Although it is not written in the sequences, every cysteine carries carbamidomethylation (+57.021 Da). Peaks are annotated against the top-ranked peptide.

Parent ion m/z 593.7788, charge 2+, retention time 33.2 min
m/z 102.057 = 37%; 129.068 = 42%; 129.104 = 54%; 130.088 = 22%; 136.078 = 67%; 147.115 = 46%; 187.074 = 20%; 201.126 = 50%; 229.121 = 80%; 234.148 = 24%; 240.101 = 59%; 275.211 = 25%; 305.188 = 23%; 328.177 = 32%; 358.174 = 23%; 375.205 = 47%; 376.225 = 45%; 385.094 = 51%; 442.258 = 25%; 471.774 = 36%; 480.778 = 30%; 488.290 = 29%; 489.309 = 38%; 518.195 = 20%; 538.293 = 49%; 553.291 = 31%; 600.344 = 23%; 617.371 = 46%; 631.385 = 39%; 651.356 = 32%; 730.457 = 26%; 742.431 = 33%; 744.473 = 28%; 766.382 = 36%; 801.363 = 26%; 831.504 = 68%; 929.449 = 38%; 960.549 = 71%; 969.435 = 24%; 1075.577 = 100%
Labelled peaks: 147.115 is y1 +K, 375.205 is y3 +NN, 488.290 is y4 +I, 651.356 is y5 +Y, 766.382 is y6 +D, 929.449 is y7 +Y, 129.104 is y1-H2O, 130.088 is y1-NH3, 358.174 is y3-NH3, 240.101 is b2-H2O, 518.195 is b4-H2O, 102.057 is a1, 136.078 is imm. Y
Proposed sequence: EQYDYINNK - 99%
Calculated mass: 1185.5302 Da
Error: +10.8 ppm
Explained intensity: 32%
Backbone bonds with an ion: 6 of 8
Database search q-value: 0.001
Precursor neutral mass: 1185.543 Da
Stretches of unproven order: E1-Q2

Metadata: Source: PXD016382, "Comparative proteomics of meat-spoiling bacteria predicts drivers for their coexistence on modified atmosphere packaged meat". Conditions of this sample: material: bacterial cells; medium: meat simulation medium; time: exponential growth phase. Protease for the digest: trypsin. The measurements used Q Exactive HF-X as the mass spectrometer and HCD for fragmentation.